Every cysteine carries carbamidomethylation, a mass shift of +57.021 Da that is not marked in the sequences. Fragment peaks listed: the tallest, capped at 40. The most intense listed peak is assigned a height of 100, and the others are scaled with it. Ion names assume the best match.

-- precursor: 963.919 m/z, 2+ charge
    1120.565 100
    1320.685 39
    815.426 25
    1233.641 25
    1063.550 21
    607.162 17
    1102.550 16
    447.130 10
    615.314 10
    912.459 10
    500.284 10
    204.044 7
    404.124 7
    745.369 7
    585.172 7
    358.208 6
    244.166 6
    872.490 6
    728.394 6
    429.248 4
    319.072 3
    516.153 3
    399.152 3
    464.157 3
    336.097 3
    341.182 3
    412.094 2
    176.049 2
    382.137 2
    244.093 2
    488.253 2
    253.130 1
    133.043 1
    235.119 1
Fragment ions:
  244.17 y2 +PK
  358.21 y3 +N
  429.25 y4 +A
  500.28 y5 +A
  615.31 y6 +D
  728.39 y7 +L
  815.43 y8 +S
  1063.55 y10 +TF
  1120.57 y11 +G
  1233.64 y12 +L
  1320.69 y13 +S
  204.04 b1 +[Carbamyl]-C
  319.07 b2 +D
  447.13 b3 +Q
  607.16 b4 +C
  341.18 y3-17
  1102.55 y11-18
  176.05 a1
  244.09 int(DQ)
  404.12 int(DQC)
  133.04 imm C(cam)
Candidate sequences:
1. [Carbamyl]-CDQCSLGTFSLDAANPK: high
Chemical formula: C78H123N23O30S2 | Intensity explained: 87% | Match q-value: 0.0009 | Species: Homo sapiens

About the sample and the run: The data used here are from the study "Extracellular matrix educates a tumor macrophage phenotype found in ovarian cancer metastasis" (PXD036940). Organism: Homo sapiens. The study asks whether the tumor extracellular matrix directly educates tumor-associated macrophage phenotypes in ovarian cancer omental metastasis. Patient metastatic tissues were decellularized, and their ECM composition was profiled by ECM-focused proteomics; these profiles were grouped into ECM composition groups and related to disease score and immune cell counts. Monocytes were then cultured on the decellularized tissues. The sample: clinical group: ovarian cancer metastasis; extract: ECM enrichment, urea solubilization, trypsin digest. The digest was prepared with trypsin. Spectra from Q Exactive.